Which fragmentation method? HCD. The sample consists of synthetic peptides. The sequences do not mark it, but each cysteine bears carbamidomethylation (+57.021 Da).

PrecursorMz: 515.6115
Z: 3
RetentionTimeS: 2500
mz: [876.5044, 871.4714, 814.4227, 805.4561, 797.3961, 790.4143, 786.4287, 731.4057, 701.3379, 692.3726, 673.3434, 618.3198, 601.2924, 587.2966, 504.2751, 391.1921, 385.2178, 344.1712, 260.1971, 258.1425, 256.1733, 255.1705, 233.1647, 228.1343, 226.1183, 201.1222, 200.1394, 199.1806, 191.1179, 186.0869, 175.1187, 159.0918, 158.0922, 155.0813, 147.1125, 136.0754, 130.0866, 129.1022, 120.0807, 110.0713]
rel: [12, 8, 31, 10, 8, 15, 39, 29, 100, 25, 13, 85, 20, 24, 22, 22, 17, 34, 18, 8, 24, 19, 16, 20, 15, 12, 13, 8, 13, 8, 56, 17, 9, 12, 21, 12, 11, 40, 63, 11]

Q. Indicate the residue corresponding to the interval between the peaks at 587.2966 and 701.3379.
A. They sit 114.0413 apart, and that matches asparagine (N) (residue mass 114.0429).

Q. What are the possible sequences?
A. RVEMANLLNLSER
Confidence in the match: 99%
Other candidates: none found

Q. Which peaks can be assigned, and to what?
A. 175.1187 y1 | 391.1921 y3 | 504.2751 y4 | 618.3198 y5 | 731.4057 y6 | 256.1733 b2 | 385.2178 b3 | 587.2966 b5 | 701.3379 b6 | 814.4227 b7 | 158.0922 y1-NH3 | 601.2924 y5-NH3 | 120.0807 b2-NH3++ | 797.3961 b7-NH3 | 673.3434 a6 | 786.4287 a7 | 186.0869 internal-AN | 200.1394 internal-NL-CO | 201.1222 internal-LS | 228.1343 internal-NL

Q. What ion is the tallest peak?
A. mz=701.3379; ion=b6; description=the first 6 residues (RVEMAN), charge 1+

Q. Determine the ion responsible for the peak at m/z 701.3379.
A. The ion observed at m/z 701.3379 is b6. It represents the first 6 residues (RVEMAN), charge 1+.

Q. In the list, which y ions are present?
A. y1, y3, y4, y5 and y6.

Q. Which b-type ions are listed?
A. b2, b3, b5, b6 and b7.